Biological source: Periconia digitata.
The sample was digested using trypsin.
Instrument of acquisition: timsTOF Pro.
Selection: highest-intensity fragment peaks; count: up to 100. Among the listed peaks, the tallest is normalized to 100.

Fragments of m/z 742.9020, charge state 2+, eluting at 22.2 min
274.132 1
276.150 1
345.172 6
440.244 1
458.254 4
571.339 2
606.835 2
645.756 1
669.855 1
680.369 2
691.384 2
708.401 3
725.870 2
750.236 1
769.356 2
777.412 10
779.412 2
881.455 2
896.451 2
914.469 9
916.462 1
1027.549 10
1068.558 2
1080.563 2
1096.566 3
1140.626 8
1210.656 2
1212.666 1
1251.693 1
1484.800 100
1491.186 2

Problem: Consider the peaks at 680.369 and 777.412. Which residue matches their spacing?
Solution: With a residue mass of 97.053, proline (P) matches the gap of 97.043.

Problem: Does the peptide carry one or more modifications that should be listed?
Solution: No reportable modification.

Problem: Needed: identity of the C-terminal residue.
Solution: K (lysine).

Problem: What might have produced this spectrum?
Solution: SSVAIIHPQYLEK, high

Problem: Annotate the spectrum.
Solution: b3 (274.132), y2 (276.150), b4 (345.172), b5-H2O (440.244), b5 (458.254), b6 (571.339), b12²⁺ (669.855), y5 (680.369), b7 (708.401), y6 (777.412), y7-H2O (896.451), y7 (914.469), b9-NH3 (916.462), y8 (1027.549), b10 (1096.566), y9 (1140.626), precursor (1484.800)

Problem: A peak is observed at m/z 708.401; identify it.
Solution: The ion b7 gives the peak at m/z 708.401; it corresponds to the first 7 residues (SSVAIIH), charge 1+.

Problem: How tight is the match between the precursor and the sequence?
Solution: Using the theoretical m/z of 742.9090, one obtains an error of -9.4 ppm.

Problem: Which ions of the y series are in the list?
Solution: y2, y5, y6, y7, y8 and y9.